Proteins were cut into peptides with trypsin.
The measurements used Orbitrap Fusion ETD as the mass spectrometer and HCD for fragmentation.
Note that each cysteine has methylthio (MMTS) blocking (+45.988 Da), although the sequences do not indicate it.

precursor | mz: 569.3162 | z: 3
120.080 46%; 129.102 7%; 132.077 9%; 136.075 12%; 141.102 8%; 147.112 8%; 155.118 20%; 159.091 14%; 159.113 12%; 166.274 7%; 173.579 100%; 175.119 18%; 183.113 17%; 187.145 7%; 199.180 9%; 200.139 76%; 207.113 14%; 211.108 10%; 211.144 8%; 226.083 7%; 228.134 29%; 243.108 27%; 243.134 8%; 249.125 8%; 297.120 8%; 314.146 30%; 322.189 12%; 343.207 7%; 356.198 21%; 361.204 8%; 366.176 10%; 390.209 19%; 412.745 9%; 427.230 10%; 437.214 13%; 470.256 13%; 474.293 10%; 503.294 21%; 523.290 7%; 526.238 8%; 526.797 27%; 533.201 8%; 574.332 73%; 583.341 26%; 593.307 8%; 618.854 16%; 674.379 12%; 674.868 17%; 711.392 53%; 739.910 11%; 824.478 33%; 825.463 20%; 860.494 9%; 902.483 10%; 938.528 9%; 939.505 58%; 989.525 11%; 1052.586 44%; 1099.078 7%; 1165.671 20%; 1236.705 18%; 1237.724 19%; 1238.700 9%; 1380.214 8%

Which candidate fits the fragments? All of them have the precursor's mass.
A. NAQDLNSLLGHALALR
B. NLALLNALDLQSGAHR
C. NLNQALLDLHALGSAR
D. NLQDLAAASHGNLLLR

Best fit: C
b and y ions with a match: 2 for A, 4 for B, 18 for C and 4 for D.

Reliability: 99%
Fragment matches: [(175.119, "y1"), (200.139, "a2"), (211.108, "b2-17"), (228.134, "b2"), (243.108, "int NQ"), (314.146, "int NQA"), (322.189, "int LHA"), (356.198, "y7(2+)"), (366.176, "int DLH"), (390.209, "y4"), (412.745, "y8(2+)"), (427.230, "int LNQA"), (437.214, "int DLHA"), (470.256, "y9(2+)"), (503.294, "y5"), (526.797, "y10(2+)"), (574.332, "y6"), (583.341, "y11(2+)"), (618.854, "y12(2+)"), (674.379, "y13-17(2+)"), (711.392, "y7"), (739.910, "y14(2+)"), (824.478, "y8"), (939.505, "y9"), (1052.586, "y10"), (1165.671, "y11"), (1236.705, "y12")]